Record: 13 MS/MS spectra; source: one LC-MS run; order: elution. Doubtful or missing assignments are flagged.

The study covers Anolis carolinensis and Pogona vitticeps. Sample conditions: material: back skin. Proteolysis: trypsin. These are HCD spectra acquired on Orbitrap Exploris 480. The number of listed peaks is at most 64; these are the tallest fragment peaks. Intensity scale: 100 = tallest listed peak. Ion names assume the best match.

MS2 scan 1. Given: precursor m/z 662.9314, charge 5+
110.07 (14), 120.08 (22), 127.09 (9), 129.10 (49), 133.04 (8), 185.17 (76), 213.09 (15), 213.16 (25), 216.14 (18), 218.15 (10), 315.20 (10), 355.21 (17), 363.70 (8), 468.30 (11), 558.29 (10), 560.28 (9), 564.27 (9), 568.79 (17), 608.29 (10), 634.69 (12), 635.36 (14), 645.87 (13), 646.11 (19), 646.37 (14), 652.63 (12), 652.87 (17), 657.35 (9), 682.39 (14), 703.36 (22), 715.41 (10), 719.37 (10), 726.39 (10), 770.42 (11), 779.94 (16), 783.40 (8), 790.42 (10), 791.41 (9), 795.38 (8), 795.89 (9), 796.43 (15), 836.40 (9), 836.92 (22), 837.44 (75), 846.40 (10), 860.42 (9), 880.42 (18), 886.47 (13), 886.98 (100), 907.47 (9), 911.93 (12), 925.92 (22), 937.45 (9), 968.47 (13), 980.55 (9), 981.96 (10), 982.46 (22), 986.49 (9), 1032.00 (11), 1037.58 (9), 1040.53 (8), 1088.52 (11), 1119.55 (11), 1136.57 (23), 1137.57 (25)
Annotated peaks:
ion	m/z
y2	218.15
y3	355.21
y4	468.30
y6	682.39
y7	796.43
y10	1136.57
y10^2+	568.79
b2	213.16
y1-18	129.10
y8-17	907.47
y10-17	1119.55
y10-17^2+	560.28
a2	185.17
immonium H	110.07
immonium C(cam)	133.04
y10 isotope	1137.57
Likeliest peptide: LVSEVDYRHHLHQWTC(cam)LPDQNDVIHAK
Estimated probability: 90%
Mods: carbamidomethylation on C16 | Theoretical neutral mass: 3309.6102 Da | Bonds covered: 7 of 26

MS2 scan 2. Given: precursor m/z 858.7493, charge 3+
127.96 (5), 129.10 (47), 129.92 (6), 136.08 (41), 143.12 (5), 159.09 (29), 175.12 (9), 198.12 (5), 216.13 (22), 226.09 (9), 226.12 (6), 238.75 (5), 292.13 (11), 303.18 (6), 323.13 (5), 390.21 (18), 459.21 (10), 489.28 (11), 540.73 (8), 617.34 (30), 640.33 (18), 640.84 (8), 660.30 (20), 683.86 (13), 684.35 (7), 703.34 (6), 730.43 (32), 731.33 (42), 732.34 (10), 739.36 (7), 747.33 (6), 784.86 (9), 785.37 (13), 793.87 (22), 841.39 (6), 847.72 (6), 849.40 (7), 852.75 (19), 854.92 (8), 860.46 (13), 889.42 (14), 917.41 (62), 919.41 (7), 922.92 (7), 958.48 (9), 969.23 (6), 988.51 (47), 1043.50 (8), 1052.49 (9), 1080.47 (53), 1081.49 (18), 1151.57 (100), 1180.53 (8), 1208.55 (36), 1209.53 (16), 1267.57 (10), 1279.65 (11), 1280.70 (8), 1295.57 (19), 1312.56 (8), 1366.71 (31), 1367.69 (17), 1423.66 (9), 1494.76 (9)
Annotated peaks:
ion	m/z
y1	175.12
y3	303.18
y4	390.21
y5	489.28
y6	617.34
y7	730.43
y9	988.51
y10	1151.57
y11	1279.65
y11^2+	640.33
y12	1366.71
y12^2+	683.86
y13	1494.76
b6	660.30
b7	731.33
b8	917.41
b8^2+	459.21
b9	1080.47
b9^2+	540.73
b10	1208.55
b11	1295.57
b12	1423.66
b13^2+	793.87
b15^2+	922.92
b17^2+	1043.50
y13-17^2+	739.36
b12-18^2+	703.34
b13-18^2+	784.86
b13-17^2+	785.37
a8	889.42
a11	1267.57
precursor-18^3+	852.75
internal SK-18	198.12
internal SK	216.13
internal YQ	292.13
immonium Y	136.08
immonium W	159.09
Likeliest peptide: SRSEAEAWYQSKYEELQVSAGR
Estimated probability: 99%
Mods: none | Theoretical neutral mass: 2573.2146 Da | Bonds covered: 14 of 21

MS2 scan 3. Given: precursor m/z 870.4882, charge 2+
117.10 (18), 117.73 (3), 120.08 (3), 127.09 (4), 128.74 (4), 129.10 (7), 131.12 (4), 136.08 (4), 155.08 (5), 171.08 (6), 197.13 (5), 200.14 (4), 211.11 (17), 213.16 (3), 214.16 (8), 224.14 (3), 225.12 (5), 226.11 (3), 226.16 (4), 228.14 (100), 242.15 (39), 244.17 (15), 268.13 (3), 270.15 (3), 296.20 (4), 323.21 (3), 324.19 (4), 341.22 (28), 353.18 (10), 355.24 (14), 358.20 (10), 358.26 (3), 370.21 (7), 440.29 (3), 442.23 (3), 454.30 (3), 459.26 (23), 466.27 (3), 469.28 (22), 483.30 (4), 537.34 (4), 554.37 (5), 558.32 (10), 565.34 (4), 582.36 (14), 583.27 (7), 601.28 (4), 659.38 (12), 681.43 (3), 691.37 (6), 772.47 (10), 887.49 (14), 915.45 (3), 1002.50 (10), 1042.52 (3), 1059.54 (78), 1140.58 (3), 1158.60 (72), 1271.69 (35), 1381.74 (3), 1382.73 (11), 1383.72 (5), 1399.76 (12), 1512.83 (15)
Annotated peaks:
ion	m/z
y2	244.17
y4	459.26
y5	558.32
y6	659.38
y7	772.47
y8	887.49
y9	1002.50
y10	1059.54
y11	1158.60
y12	1271.69
y13	1399.76
y14	1512.83
b2	228.14
b3	341.22
b4	469.28
b5	582.36
b6	681.43
y1-18	129.10
y2-18	226.16
y4-17	442.23
y10-17	1042.52
y11-18	1140.58
y13-18	1381.74
y13-18^2+	691.37
b2-17	211.11
b3-18	323.21
b3-17	324.19
b5-17	565.34
a2	200.14
a5	554.37
internal IV	213.16
internal QI-28	214.16
internal QI	242.15
internal IQI	355.24
internal QIQ	370.21
internal IQIV	454.30
internal QIQI	483.30
Likeliest peptide: VQIQIVGDDLTVTNPK
Estimated probability: 99%
Mods: none | Theoretical neutral mass: 1738.9465 Da | Bonds covered: 12 of 15

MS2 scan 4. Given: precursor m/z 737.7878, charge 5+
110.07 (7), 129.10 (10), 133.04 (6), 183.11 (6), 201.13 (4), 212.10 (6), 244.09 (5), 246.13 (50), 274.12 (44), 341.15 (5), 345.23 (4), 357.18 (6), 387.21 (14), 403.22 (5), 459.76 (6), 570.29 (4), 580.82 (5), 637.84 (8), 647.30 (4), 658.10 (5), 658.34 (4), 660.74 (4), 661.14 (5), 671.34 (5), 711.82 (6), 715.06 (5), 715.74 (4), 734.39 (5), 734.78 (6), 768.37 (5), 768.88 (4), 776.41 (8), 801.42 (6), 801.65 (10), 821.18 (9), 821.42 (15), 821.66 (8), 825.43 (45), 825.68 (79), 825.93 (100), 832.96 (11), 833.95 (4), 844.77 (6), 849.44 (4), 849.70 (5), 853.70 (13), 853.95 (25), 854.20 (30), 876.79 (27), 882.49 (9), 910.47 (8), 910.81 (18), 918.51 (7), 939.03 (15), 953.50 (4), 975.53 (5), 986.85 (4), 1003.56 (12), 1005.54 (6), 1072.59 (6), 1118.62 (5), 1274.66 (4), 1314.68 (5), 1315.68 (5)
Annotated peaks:
ion	m/z
y3	345.23
y13^2+	776.41
y14^2+	832.96
y15^2+	882.49
y16^2+	939.03
y17^2+	1003.56
y18^3+	715.06
y21^3+	825.43
y23^2+	1314.68
y23^3+	876.79
y24^3+	910.47
y26^3+	986.85
b2	274.12
b3	387.21
a1	133.04
a2	246.13
precursor-17^5+	734.39
internal PNE	341.15
internal PNETK	570.29
internal PNETKT	671.34
immonium H	110.07
y24^3+ isotope	910.81
Likeliest peptide: C(cam)LIPNETKTPGAMEHELVLHQLRC(cam)NGVLEGIR
Estimated probability: 90%
Mods: carbamidomethylation on C1 and carbamidomethylation on C24 | Theoretical neutral mass: 3683.8698 Da | Bonds covered: 13 of 31

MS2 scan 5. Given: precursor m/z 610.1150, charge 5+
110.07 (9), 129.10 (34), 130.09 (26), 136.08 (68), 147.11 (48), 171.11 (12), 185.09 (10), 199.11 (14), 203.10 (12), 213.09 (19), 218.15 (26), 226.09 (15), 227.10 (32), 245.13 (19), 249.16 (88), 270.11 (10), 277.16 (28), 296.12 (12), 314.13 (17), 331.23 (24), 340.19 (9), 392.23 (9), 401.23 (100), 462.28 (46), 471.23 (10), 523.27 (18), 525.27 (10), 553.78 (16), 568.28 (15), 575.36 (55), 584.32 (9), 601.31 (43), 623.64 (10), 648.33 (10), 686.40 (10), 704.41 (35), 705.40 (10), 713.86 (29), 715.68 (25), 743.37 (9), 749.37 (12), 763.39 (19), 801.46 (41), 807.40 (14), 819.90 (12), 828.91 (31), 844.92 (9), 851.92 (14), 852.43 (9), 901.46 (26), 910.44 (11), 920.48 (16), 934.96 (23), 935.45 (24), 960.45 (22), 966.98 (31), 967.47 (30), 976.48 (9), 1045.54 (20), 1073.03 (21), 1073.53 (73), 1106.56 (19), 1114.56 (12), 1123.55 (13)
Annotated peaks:
ion	m/z
y1	147.11
y2	218.15
y3	331.23
y4	462.28
y5	575.36
y6	704.41
y7	801.46
y7^2+	401.23
b2	277.16
b14^2+	851.92
b14^3+	568.28
b15^2+	901.46
b15^3+	601.31
b16^2+	966.98
b18^2+	1073.03
b18^3+	715.68
b19^2+	1123.55
b19^3+	749.37
b25^3+	967.47
y1-18	129.10
y1-17	130.09
y6-18	686.40
y7-18^2+	392.23
a2	249.16
internal TP-28	171.11
internal PD-28	185.09
internal TP	199.11
internal TT	203.10
internal PD	213.09
internal PE	227.10
internal IM	245.13
internal PDT-18	296.12
internal PDT	314.13
internal PEI	340.19
internal PEIM	471.23
internal PEIML	584.32
immonium H	110.07
immonium Y	136.08
Likeliest peptide: LYTEAWDKDKTTIHVMPDTPEIMLAK
Estimated probability: 90%
Mods: none | Theoretical neutral mass: 3045.5191 Da | Bonds covered: 12 of 25

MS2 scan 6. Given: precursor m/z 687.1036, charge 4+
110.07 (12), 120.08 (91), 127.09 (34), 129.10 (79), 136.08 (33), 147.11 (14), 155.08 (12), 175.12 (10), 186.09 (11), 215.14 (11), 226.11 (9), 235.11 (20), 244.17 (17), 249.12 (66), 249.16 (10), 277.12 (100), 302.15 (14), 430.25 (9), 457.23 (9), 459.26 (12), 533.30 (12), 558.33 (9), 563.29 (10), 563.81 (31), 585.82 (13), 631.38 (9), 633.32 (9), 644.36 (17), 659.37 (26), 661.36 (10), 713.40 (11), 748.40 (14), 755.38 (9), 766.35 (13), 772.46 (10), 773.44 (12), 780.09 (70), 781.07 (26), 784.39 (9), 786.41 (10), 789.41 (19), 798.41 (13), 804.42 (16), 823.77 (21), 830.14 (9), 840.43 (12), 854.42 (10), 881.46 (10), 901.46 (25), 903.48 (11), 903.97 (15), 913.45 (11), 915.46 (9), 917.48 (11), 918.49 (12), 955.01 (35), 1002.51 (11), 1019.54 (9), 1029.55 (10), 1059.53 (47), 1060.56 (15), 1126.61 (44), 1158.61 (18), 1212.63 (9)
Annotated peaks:
ion	m/z
y1	147.11
y2	244.17
y9	901.46
y10	1029.55
y11	1126.61
y11^2+	563.81
y14^2+	713.40
y19^2+	955.01
y23^3+	780.09
y24^3+	823.77
b2	277.12
y1-18	129.10
y18-18^2+	917.48
a2	249.12
internal PG-28	127.09
internal PG	155.08
internal PGF	302.15
internal PGFK	430.25
immonium F	120.08
Likeliest peptide: FEMPGFKGPDVDVSLPKGDLEVSGPK
Estimated probability: 90%
Mods: none | Theoretical neutral mass: 2744.3731 Da | Bonds covered: 9 of 25

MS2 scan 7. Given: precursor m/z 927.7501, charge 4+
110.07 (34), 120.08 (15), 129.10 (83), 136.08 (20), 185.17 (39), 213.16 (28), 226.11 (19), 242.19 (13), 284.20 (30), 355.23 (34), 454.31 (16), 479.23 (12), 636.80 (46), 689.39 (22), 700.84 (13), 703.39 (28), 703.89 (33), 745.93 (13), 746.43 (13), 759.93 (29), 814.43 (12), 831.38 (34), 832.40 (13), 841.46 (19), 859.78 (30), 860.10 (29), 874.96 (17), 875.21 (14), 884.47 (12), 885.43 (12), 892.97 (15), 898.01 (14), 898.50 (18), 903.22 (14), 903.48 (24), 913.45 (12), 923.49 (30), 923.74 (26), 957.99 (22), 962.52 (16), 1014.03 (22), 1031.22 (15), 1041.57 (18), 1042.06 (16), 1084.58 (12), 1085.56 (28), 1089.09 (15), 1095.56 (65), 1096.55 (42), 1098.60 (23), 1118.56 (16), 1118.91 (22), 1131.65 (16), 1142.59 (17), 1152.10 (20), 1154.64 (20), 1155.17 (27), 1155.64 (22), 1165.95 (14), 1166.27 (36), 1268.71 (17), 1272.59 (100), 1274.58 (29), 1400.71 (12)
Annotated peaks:
ion	m/z
y4	479.23
y8	831.38
y12	1272.59
y12^2+	636.80
y13	1400.71
y13^2+	700.84
y17^2+	892.97
y19^2+	1014.03
y20^2+	1095.56
y21^2+	1152.10
y23^3+	859.78
y28^3+	1031.22
y29^3+	1085.56
y30^3+	1118.56
y32^3+	1165.95
b2	213.16
b3	284.20
b4	355.23
b5	454.31
b11	1131.65
b12	1268.71
b13^2+	703.39
b14^2+	759.93
b15^2+	841.46
b16^2+	898.01
b17^2+	962.52
b19^2+	1041.57
b21^2+	1154.64
y1-18	129.10
y17-17^2+	884.47
b20-18^2+	1089.09
a2	185.17
precursor-17^4+	923.49
internal LK	242.19
immonium H	110.07
immonium Y	136.08
b13^2+ isotope	703.89
b16^2+ isotope	898.50
precursor-17^4+ isotope	923.74
Likeliest peptide: VLAAVYKALSDHHIYLEGTLLKPNMVTGGHAC(cam)TK
Estimated probability: 90%
Mods: carbamidomethylation on C32 | Theoretical neutral mass: 3706.9327 Da | Bonds covered: 17 of 33

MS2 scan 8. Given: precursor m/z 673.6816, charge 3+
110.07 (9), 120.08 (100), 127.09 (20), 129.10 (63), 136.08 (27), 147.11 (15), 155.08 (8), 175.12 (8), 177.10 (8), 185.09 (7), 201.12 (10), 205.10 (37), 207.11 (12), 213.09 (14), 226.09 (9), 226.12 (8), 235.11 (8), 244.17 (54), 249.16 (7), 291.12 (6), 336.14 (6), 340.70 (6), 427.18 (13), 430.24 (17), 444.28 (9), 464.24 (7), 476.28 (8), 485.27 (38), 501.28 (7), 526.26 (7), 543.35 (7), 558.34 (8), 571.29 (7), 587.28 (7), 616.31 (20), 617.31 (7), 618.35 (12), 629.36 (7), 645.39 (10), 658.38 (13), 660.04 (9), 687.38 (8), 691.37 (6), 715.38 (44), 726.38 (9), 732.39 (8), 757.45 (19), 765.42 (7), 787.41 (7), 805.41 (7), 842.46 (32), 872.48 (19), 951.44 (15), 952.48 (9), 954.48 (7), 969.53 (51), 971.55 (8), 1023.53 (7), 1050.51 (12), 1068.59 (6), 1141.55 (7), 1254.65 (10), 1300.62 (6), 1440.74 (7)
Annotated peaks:
ion	m/z
y1	147.11
y2	244.17
y4	444.28
y5	543.35
y6	658.38
y7	757.45
y8	872.48
y9	969.53
y9^2+	485.27
y10	1068.59
y14^2+	765.42
y16^2+	842.46
b2	205.10
b3	336.14
b9	951.44
b10	1050.51
y1-18	129.10
a2	177.10
internal PG-28	127.09
internal PG	155.08
internal PD-28	185.09
internal SL	201.12
internal PD	213.09
internal DVPD	427.18
internal PGFK	430.24
internal PGFKA	501.28
internal PGFKAD	616.31
immonium F	120.08
Likeliest peptide: FGMPGFKADVPDVDVSLPK
Estimated probability: 99%
Mods: none | Theoretical neutral mass: 2018.0183 Da | Bonds covered: 12 of 18

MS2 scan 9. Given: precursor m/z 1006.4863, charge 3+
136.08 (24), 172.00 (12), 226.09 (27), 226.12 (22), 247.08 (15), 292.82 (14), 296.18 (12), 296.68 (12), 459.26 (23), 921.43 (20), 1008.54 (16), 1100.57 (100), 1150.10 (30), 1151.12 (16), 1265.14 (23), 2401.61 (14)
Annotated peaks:
ion	m/z
y5	459.26
y20^2+	1100.57
y21^2+	1150.10
b2	247.08
immonium Y	136.08
Likeliest peptide: MDATANDVPSPYEVRGFPTIYFSPAGSK
Estimated probability: 60%

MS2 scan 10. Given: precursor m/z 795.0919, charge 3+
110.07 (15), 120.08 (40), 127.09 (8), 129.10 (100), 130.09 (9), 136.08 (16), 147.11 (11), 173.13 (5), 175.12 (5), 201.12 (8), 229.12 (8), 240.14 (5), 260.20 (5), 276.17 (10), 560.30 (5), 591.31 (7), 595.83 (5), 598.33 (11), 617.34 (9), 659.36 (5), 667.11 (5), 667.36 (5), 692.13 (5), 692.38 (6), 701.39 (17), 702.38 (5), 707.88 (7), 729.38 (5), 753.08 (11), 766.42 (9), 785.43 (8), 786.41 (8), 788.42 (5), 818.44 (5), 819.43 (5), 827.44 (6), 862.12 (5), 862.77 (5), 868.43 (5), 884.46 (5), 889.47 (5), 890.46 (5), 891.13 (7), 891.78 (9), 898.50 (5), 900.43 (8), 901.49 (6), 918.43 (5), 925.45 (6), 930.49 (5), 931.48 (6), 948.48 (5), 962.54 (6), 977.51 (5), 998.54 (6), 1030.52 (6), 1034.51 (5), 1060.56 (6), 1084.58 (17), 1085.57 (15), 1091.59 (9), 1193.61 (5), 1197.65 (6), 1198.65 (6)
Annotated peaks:
ion	m/z
y1	147.11
y6	701.39
y8	901.49
y9	1030.52
y10	1193.61
b8	766.42
b10	962.54
b11	1091.59
b12^2+	595.83
b17^2+	890.46
y1-18	129.10
y1-17	130.09
y8-17	884.46
b2-17^2+	127.09
b18-17^2+	925.45
immonium Y	136.08
Likeliest peptide: RLGPGGLDPVEVYESLPSELQK
Estimated probability: 90%
Mods: none | Theoretical neutral mass: 2382.2431 Da | Bonds covered: 9 of 21

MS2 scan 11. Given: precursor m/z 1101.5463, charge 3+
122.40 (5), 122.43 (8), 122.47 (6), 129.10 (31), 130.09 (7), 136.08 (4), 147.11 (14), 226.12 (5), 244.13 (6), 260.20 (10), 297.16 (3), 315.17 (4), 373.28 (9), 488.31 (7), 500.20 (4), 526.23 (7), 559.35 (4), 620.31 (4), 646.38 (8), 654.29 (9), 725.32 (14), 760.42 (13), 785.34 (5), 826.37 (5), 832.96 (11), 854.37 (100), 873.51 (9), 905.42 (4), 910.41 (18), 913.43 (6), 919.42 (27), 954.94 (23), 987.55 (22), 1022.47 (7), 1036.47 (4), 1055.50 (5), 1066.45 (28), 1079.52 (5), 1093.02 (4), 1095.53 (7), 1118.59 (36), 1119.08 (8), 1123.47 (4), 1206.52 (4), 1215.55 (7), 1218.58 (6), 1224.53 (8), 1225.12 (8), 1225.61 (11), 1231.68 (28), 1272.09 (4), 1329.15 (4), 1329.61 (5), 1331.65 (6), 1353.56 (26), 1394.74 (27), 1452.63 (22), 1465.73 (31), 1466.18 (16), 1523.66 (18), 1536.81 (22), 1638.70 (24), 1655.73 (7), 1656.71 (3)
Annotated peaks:
ion	m/z
y1	147.11
y2	260.20
y3	373.28
y4	488.31
y5	559.35
y6	646.38
y7	760.42
y8	873.51
y9	987.55
y10	1118.59
y11	1231.68
y12	1394.74
y14	1536.81
y15^2+	832.96
y21^2+	1119.08
y23^2+	1225.12
b4	526.23
b5	654.29
b6	725.32
b7	854.37
b9	1066.45
b10	1123.47
b11	1224.53
b12	1353.56
b13	1452.63
b14	1523.66
b15	1638.70
b17^2+	919.42
b18^2+	954.94
b19^2+	1036.47
b20^2+	1093.02
b22^2+	1215.55
b23^2+	1272.09
y1-18	129.10
y1-17	130.09
b17-18^2+	910.41
a7	826.37
precursor-18^3+	1095.53
internal DK	244.13
internal ADK	315.17
internal PDGTE	500.20
immonium Y	136.08
Likeliest peptide: (pyro)-QREEQAEPDGTEVADKAAYLMNLNSADLLK
Estimated probability: 90%
Mods: cyclisation to pyroglutamate on the N-terminus | Theoretical neutral mass: 3301.5773 Da | Bonds covered: 25 of 29

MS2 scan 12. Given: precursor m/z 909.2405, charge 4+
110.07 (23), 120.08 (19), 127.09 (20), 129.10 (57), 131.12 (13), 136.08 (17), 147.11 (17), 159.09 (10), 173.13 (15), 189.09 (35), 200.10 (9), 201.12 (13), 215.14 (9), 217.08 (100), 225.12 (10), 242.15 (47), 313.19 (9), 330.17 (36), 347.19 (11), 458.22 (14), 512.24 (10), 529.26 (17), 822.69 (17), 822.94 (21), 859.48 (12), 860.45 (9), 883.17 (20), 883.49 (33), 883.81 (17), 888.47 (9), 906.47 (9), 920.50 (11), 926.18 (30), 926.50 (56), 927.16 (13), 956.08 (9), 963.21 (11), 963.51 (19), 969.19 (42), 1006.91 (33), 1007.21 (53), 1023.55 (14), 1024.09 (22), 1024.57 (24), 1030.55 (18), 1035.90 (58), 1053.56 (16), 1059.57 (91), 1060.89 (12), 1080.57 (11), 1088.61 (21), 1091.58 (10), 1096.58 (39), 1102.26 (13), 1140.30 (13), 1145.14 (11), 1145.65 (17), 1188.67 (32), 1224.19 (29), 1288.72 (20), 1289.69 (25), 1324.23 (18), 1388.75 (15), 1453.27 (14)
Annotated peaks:
ion	m/z
y1	147.11
y17^2+	1024.09
y18^2+	1088.61
y19^2+	1145.14
y20^2+	1188.67
y21^2+	1224.19
y22^2+	1288.72
y22^3+	859.48
y23^2+	1324.23
y23^3+	883.17
y24^2+	1388.75
y24^3+	926.18
y25^2+	1453.27
y25^3+	969.19
y27^3+	1035.90
y28^3+	1059.57
y29^3+	1102.26
b2	217.08
b3	330.17
b4	458.22
b5	529.26
b24^3+	888.47
y1-18	129.10
b5-17	512.24
a2	189.09
internal SL-28	173.13
internal QA	200.10
internal SL	201.12
internal LQ	242.15
internal LQA	313.19
immonium H	110.07
y19^2+ isotope	1145.65
Likeliest peptide: SELQASLEEAEASLEHEEGKILRIQLELNQVK
Estimated probability: 90%
Mods: none | Theoretical neutral mass: 3632.8897 Da | Bonds covered: 15 of 31

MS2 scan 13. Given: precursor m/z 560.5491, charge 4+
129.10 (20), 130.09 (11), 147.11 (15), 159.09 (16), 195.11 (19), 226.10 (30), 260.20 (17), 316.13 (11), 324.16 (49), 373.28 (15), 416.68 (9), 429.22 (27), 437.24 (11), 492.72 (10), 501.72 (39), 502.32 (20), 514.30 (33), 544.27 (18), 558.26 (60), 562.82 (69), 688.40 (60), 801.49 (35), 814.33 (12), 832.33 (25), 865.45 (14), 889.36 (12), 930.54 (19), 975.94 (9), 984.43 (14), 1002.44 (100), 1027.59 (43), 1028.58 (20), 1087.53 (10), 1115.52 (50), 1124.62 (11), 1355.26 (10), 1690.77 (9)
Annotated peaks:
ion	m/z
y1	147.11
y2	260.20
y3	373.28
y4	502.32
y5	688.40
y6	801.49
y7	930.54
y8	1027.59
y8^2+	514.30
y9	1124.62
y9^2+	562.82
b2^2+	129.10
b7	832.33
b7^2+	416.68
b9	1002.44
b9^2+	501.72
b10	1115.52
b10^2+	558.26
y1-17	130.09
b7-18	814.33
b9-18	984.43
b9-18^2+	492.72
a10	1087.53
internal PP	195.11
internal WE	316.13
internal EIW	429.22
internal IPPE	437.24
immonium W	159.09
Likeliest peptide: KKDDDDDLGIPPEIWELLK
Estimated probability: 90%
Mods: none | Theoretical neutral mass: 2238.1420 Da | Bonds covered: 12 of 18